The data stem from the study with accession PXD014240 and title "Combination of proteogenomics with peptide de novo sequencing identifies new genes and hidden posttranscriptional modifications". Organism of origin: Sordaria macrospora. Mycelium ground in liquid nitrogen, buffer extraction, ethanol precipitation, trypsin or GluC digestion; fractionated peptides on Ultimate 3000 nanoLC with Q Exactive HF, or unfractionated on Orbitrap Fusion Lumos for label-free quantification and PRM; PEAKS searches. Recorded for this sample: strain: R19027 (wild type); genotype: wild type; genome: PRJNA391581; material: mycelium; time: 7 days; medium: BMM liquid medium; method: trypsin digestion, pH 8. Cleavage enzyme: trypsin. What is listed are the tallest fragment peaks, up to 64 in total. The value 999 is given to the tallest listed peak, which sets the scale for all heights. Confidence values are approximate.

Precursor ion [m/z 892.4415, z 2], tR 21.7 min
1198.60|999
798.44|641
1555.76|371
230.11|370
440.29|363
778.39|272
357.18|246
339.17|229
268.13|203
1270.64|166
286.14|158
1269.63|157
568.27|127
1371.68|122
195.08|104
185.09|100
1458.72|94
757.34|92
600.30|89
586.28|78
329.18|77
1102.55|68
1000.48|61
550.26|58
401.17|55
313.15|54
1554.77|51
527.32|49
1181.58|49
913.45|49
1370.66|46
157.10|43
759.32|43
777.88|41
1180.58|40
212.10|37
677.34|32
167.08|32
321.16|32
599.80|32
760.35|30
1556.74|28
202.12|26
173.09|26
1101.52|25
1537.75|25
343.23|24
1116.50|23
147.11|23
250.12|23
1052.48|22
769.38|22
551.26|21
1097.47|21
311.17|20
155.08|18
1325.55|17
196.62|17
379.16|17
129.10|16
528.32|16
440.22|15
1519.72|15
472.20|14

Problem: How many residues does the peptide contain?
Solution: 18 residues long.

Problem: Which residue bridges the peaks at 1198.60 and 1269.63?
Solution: The spacing comes out at 71.03. That corresponds to alanine (A), residue mass 71.04.

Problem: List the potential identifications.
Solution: TQPSTAPTSDPSSSPPVK, probability 99%

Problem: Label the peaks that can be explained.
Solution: y(12) = 1198.60; y(8) = 798.44; b(2) = 230.11; y(4) = 440.29; internal PSTA = 357.18; internal PST-H2O = 268.13; y(13) isotope = 1270.64; internal PST = 286.14; y(13) = 1269.63; b(6)-H2O = 568.27; internal PS = 185.09; b(6) = 586.28; y(10) = 1000.48; internal PTSD = 401.17; internal QPS = 313.15; y(16) = 1554.77; y(5) = 527.32; y(12)-NH3 = 1181.58; y(9) = 913.45; y(14) = 1370.66; internal PS-CO = 157.10; y(16)++ = 777.88; y(12)-H2O = 1180.58; b(2)-H2O = 212.10; y(14)-NH3++ = 677.34; internal PS-H2O = 167.08; y(12)++ = 599.80; a(2) = 202.12; internal TA = 173.09; y(11) = 1101.52; y(16)-NH3 = 1537.75; y(3) = 343.23; y(1) = 147.11; y(16)-NH3++ = 769.38; internal TA-H2O = 155.08; y(1)-H2O = 129.10

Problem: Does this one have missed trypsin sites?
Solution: It has none.

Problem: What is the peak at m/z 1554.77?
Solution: At m/z 1554.77 the ion is y(16), which denotes the last 16 residues (PSTAPTSDPSSSPPVK), charge 1+.

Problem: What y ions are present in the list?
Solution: y1, y3, y4, y5, y8, y9, y10, y11, y12, y13, y14 and y16.

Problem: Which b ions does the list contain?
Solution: b2 and b6.